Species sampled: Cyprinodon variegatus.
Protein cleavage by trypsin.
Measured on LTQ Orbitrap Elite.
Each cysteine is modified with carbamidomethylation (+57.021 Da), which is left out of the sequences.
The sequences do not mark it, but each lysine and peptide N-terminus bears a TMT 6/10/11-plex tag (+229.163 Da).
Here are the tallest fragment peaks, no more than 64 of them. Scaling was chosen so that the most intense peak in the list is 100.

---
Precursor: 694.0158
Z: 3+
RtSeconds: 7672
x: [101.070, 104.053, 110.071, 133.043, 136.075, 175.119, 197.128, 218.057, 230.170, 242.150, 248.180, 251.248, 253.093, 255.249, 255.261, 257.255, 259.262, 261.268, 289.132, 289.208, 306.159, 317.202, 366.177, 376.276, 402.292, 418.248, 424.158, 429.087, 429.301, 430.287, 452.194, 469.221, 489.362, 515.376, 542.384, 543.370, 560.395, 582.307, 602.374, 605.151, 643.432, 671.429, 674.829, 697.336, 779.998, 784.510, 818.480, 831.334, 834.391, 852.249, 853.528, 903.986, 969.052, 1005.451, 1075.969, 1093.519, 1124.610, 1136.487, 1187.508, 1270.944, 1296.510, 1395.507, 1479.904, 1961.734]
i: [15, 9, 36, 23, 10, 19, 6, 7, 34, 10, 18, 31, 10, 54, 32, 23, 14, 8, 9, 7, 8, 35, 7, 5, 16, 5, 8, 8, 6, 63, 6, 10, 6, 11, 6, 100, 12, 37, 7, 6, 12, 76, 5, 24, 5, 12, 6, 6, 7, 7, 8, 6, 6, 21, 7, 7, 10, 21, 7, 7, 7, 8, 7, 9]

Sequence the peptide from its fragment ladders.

With a charge of 3+, the precursor at m/z 694.0158 amounts to 2079.026 Da as a neutral molecule.

The y series is read from the C-terminus and starts from water plus a proton (19.018):
y1 175.119: +156.101 = R
y2 306.159: +131.040 = M
y3 469.221: +163.062 = Y
y4 582.307: +113.086 = L/I
y5 697.336: +115.029 = D
y6 834.391: +137.055 = H
y8 1005.451: +171.060 = a gap consistent with G + N
y9 1136.487: +131.036 = M
y10 1296.510: +160.023 = C(+57.02)
Last y ion to MH+: 783.52 = a stretch that the mass alone does not identify

Take a proton (1.007) as the start and read the b series from the N-terminus:
b1 317.202: +316.195 = S with the terminal +229.16
b2 430.287: +113.085 = L/I
b3 543.370: +113.083 = L/I
b4 671.429: +128.059 = Q
b5 784.510: +113.081 = L/I

These steps get as far as SLLQLCM[171.060]HDLYMR, leaving the gaps open. L = Leu or Ile.

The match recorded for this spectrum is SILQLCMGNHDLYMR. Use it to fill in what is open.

Gap 171.060 -> GN (171.064)
Its calculated mass is 2079.027 Da, and the precursor gives 2079.026.

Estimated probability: 0.99
Fragment ions: 175.119 [y1], 306.159 [y2], 469.221 [y3], 582.307 [y4], 697.336 [y5], 834.391 [y6], 1005.451 [y8], 1136.487 [y9], 1296.510 [y10], 317.202 [b1], 430.287 [b2], 543.370 [b3], 671.429 [b4], 784.510 [b5], 289.132 [y2-17], 452.194 [y3-17], 289.208 [a1], 402.292 [a2], 515.376 [a3], 643.432 [a4], 242.150 [LQ internal], 253.093 [HD internal], 366.177 [HDL internal], 424.158 [GNHD internal], 101.070 [imm. Q], 104.053 [imm. M], 110.071 [imm. H], 133.043 [imm. C(cam)], 136.075 [imm. Y], 230.170 [tag ion]